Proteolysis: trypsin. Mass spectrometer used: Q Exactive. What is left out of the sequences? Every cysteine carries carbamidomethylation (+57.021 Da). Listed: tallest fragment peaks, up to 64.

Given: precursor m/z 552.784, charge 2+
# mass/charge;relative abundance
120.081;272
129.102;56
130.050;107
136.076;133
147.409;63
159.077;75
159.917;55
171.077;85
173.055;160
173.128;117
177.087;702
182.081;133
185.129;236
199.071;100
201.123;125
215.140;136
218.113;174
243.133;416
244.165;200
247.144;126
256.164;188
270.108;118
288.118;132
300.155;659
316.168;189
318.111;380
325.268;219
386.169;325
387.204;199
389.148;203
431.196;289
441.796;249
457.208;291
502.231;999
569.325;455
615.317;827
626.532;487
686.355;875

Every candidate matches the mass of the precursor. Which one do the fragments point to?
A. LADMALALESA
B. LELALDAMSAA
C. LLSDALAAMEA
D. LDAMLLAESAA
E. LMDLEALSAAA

A, namely LADMALALESA. How many b and y ions does each candidate match? 7 for A, 1 for B, 0 for C, 2 for D and 0 for E.

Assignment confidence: 0.99
Peak labels:
159.077: y2-H2O
177.087: y2
185.129: b2
215.140: int. LE-CO
243.133: int. LE
256.164: int. ALA
288.118: y3-H2O
300.155: b3
316.168: int. MAL
318.111: int. ADM
387.204: int. MALA
389.148: int. ADMA
431.196: b4
502.231: b5
615.317: b6
686.355: b7